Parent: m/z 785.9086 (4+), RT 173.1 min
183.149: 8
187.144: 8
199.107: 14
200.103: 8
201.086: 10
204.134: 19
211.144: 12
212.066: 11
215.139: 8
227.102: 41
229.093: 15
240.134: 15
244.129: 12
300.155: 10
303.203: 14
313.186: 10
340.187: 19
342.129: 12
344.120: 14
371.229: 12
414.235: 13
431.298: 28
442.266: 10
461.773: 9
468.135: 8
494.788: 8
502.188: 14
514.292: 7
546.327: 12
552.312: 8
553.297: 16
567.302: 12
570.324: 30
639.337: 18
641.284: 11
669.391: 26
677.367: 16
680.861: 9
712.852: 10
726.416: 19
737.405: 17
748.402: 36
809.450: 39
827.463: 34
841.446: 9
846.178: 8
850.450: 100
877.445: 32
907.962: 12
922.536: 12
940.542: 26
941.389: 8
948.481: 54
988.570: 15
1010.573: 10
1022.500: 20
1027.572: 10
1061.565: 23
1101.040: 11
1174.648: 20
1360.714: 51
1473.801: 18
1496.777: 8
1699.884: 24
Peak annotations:
y2 +GK	204.13
y3 +V	303.20
y4 +K	431.30
y5 +D	546.33
y6 +M	677.37
y7 +A	748.40
y8 +E	877.45
y9 +A	948.48
y10 +I	1061.57
y11 +L	1174.65
y13 +GE	1360.71
y13 2+	680.86
y14 +I	1473.80
y14 2+	737.41
y16 +PE	1699.88
y16 2+	850.45
y16 3+	567.30
y17 2+ +D	907.96
y21 2+	1101.04
b3 +KEI	371.23
b4 +A	442.27
b5 +Q	570.32
b6 +V	669.39
b7 +G	726.42
b8 +T	827.46
b8 2+	414.24
b9 +I	940.54
b10 +S	1027.57
b10 2+	514.29
y16-H2O 2+	841.45
b2-H2O	240.13
b5-H2O	552.31
b5-NH3	553.30
b8-H2O	809.45
b9-H2O	922.54
b9-H2O 2+	461.77
b14-NH3 2+	712.85
internal TI-CO	187.14
internal PE-CO	199.11
internal AQ	200.10
internal AE	201.09
internal TI	215.14
internal PE	227.10
internal NN	229.09
internal DK	244.13
internal EIG	300.16
internal IAQ	313.19
internal PEI	340.19
internal DPE	342.13
internal NND	344.12
internal PEIGEL	639.34
ID: KEIAQVGTISANNDPEIGELIAEAMDKVGK, probability 0.99
Mods: none; Calculated mass: 3139.6071 Da; Mass error: -0.6 ppm; Share of listed intensity explained: 88%; Bond coverage: 22 of 29; Source protein: Chaperonin GroEL (groEL, Q8KF02); Protein's organism: Chlorobaculum tepidum

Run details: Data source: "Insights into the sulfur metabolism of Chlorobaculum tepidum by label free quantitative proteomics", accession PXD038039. Sample origin: Chlorobaculum tepidum TLS. Sample conditions: material: whole cell lysate; time: 40 hours post incubation. Protease for the digest: trypsin. The fragmentation method was HCD.